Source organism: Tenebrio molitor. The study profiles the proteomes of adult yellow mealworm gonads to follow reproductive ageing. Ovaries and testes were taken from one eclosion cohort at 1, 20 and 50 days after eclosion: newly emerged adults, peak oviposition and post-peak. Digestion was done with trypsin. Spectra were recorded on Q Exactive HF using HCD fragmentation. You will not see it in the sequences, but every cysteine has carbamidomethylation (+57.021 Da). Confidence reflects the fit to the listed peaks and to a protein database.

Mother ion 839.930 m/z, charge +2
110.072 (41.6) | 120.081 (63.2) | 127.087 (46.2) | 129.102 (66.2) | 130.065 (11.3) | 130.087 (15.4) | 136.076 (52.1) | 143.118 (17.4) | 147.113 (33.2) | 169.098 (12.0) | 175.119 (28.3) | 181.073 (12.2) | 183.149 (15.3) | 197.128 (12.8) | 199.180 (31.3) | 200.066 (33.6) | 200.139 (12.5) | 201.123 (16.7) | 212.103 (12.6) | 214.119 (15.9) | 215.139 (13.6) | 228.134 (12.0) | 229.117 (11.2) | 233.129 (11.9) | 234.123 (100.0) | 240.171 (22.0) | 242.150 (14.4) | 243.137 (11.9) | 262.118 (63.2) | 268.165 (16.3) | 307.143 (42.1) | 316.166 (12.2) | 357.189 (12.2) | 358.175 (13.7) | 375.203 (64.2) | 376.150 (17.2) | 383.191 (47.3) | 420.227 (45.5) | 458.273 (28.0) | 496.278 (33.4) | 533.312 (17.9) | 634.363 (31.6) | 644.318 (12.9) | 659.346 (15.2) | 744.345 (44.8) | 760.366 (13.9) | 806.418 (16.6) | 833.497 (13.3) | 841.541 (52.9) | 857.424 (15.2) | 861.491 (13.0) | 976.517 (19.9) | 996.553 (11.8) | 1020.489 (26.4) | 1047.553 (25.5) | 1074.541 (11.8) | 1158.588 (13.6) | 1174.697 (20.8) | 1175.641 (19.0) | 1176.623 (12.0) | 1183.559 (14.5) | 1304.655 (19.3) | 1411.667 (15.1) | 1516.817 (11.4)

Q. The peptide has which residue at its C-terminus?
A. That is lysine (K).

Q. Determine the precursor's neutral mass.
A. 1677.845 Da. Working: subtract the proton mass 1.00728 from the m/z, then multiply by 2.

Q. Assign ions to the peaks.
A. 147.113 y1, 307.143 y2, 420.227 y3, 533.312 y4, 634.363 y5, 861.491 y7, 976.517 y8, 1047.553 y9, 1304.655 y11, 262.118 b2, 375.203 b3, 129.102 y1-18, 130.087 y1-17, 1158.588 y10-17, 644.318 y11-17^2, 357.189 b3-18, 358.175 b3-17, 234.123 a2, 120.081 immonium F

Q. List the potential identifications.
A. NFLEQADNITILCK
Posterior probability: 99%